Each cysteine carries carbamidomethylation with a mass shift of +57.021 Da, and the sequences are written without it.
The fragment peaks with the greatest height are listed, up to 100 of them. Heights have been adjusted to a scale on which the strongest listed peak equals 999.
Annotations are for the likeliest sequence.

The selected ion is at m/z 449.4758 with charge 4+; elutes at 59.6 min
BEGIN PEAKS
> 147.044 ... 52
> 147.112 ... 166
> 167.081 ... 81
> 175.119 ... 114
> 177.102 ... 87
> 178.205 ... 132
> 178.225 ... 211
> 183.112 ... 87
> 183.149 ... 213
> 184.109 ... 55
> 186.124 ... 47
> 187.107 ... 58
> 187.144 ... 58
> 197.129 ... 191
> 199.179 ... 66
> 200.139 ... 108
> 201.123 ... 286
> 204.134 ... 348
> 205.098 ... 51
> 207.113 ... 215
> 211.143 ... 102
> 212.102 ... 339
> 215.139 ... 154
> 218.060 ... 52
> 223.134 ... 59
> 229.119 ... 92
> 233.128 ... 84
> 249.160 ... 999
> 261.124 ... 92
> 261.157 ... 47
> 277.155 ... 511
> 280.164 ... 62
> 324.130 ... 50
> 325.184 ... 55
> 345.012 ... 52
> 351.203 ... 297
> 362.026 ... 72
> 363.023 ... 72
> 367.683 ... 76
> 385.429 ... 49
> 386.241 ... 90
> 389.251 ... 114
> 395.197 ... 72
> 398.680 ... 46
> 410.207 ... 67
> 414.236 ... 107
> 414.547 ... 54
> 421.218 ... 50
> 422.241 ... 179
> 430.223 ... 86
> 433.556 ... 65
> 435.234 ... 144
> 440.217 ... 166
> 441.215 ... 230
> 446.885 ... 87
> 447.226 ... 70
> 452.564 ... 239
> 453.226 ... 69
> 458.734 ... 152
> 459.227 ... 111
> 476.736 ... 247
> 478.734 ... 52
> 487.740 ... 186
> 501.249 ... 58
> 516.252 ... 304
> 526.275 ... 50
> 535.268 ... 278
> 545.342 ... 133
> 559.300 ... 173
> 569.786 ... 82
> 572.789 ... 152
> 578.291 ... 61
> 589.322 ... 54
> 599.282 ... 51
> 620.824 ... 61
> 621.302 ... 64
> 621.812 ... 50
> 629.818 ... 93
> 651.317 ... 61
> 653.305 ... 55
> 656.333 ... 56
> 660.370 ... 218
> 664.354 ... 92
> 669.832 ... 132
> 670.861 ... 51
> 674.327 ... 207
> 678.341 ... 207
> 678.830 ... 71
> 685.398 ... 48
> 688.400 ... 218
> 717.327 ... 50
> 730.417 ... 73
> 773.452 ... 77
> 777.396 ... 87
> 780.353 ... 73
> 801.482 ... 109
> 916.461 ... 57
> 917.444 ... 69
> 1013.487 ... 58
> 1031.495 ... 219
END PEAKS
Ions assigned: 147.112 y1; 204.134 y2; 351.203 y3; 422.241 y4; 559.300 y5; 187.107 y5+++; 674.327 y6; 916.461 y7; 458.734 y7++; 1031.495 y8; 516.252 y8++; 572.789 y9++; 629.818 y10++; 678.341 y11++; 452.564 y11+++; 277.155 b2; 440.217 b3; 651.317 b5; 186.124 y2-H2O; 1013.487 y8-H2O; 621.302 y10-NH3++; 669.832 y11-NH3++; 249.160 a2; 324.130 internal DHA
What it could be:
1. YLYPNIDK(gg)DHAFGK, secure, 99%
Mods: a diglycine remnant of ubiquitin on K8
Molecular formula: C83H119N21O24
Calculated mass: 1793.8737 Da
Mass error: +0.2 ppm
Cleavages seen: 12 of 13
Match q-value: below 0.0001
Neutral mass: 1793.874 Da

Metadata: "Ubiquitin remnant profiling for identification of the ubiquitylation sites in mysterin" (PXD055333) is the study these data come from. Origin (species): Homo sapiens. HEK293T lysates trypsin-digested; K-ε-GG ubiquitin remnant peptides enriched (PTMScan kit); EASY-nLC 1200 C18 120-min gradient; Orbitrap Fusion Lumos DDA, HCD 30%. Experimental condition: strain: HEK293T; material: cells; genotype: mysterin RING finger mutant (H4014N) overexpression; extract: K-ε-GG ubiquitin remnant peptide enrichment. Protease used: trypsin. Instrument: Orbitrap Fusion Lumos (fragmentation by HCD).